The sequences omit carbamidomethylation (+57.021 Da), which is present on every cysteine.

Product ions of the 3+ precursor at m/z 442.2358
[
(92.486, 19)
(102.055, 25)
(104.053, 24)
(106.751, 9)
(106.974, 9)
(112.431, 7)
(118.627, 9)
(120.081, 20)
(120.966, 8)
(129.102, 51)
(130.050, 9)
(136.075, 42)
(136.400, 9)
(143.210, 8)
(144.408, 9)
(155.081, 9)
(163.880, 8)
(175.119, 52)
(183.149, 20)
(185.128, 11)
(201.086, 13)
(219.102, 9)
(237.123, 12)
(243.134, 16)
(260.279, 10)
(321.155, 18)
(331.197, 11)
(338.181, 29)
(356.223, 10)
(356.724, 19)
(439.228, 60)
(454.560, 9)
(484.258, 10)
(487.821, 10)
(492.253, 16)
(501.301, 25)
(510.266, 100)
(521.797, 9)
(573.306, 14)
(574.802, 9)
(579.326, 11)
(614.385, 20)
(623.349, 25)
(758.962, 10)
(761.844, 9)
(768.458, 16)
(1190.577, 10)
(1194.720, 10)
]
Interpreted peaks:
ion	m/z
y1	175.119
y2	338.181
y3	439.228
y4	510.266
y5	623.349
b5	573.306
y2-NH3	321.155
y4-H2O	492.253
b4-H2O	484.258
int. IA	185.128
int. EA	201.086
int. LE	243.134
E immonium	102.055
M immonium	104.053
Y immonium	136.075
Possible peptides: {"MKLEAEIATYR": 0.98}
PTMs: none | Formula: C58H97N15O18S | Precursor error: -0.1 ppm | Matched intensity: 52% | Bond coverage: 6 of 10 | Protein match: Keratin 18a, tandem duplicate 1 (LOC115585319, A0A671U6B7) | Location: 372-382 | Organism: Sparus aurata | Order taken from the database: M1-A5

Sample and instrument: The sample derives from Sparus aurata. Conditions of this sample: material: liver; trial: overcrowding; time: 54 days. The digestion used trypsin. Instrument for these spectra: Q Exactive.